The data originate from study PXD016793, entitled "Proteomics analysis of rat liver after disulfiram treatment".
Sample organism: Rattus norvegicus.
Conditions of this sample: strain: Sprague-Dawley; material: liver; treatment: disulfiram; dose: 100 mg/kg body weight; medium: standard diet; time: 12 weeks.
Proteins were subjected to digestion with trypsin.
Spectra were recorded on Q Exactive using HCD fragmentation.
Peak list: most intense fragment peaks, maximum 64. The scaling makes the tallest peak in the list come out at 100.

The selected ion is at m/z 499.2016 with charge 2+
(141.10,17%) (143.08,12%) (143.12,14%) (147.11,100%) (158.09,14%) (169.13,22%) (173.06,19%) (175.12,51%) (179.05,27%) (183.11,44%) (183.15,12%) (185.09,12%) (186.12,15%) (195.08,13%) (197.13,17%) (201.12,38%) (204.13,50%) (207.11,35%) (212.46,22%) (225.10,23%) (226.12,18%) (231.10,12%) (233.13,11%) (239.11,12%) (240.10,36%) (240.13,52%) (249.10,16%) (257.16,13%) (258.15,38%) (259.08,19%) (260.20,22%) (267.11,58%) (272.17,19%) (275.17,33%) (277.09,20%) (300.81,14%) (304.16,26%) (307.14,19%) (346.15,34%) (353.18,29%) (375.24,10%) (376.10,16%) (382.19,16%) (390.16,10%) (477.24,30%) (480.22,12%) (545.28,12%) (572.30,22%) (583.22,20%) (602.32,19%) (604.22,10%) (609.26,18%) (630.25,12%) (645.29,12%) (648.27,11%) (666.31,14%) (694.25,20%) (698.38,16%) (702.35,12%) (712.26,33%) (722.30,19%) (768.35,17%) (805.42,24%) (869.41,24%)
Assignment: DGLEM(ox)EKC(cam) (90%)
Mods: oxidation on M5 and carbamidomethylation on C8 | Chemical formula: C38H64N10O17S2 | Theoretical neutral mass: 996.3892 Da | Intensity explained: 13% | Precursor neutral mass: 996.389 Da | Residues whose order the peaks leave open: D1-G2, M5-E6
Marked peaks: 173.06 is b2; 179.05 is y1; 258.15 is a3; 307.14 is y2; 583.22 is y4; 648.27 is y5-CH4SO; 694.25 is y5-H2O; 712.26 is y5